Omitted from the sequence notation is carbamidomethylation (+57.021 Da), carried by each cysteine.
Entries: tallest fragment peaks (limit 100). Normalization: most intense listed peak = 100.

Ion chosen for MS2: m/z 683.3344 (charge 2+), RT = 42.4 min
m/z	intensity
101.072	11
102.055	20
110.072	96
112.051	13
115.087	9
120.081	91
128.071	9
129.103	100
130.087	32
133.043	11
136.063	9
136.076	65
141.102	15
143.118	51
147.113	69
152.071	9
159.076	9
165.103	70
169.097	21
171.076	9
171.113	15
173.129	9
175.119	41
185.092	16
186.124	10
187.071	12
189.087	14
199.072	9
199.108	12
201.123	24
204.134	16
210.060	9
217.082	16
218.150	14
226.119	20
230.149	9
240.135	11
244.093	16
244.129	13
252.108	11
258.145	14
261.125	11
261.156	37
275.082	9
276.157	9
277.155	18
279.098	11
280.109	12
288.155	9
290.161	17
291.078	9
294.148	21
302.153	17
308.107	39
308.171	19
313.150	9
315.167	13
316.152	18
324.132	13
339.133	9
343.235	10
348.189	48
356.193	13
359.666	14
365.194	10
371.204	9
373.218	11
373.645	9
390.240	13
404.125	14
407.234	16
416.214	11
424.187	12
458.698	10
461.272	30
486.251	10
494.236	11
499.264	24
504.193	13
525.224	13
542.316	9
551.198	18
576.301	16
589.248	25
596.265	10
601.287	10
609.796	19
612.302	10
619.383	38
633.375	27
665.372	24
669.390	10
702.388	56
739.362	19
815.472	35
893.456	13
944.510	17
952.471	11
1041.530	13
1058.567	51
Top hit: FCNEIGNRVEK
Confidence: very strong
Modified residues: only the fixed ones
Formula: C57H92N18O19S
Monoisotopic mass: 1364.6507 Da
Backbone bonds with an ion: 7 of 10
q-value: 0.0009
Ions assigned:
129.103  y1-18
120.081  F immonium
147.113  y1
702.388  y6
1058.567  y9
308.107  b2
815.472  y7
130.087  y1-17
499.264  NRVE internal
102.055  E immonium
609.796  y10^2
551.198  b4
944.510  y8
258.145  y2-18
404.125  CNE internal
1041.530  y9-17
280.109  a2
133.043  C(cam) immonium
601.287  y10-17^2
276.157  y2

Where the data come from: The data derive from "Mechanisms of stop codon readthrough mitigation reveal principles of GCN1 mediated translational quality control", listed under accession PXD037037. The study covers Caenorhabditis elegans and Homo sapiens. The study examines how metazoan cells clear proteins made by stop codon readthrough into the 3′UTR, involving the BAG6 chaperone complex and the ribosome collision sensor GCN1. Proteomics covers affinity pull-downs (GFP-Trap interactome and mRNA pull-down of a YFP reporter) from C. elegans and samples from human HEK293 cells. The proteins had been digested by trypsin. The spectra come from Q Exactive HF, and fragmentation was by HCD.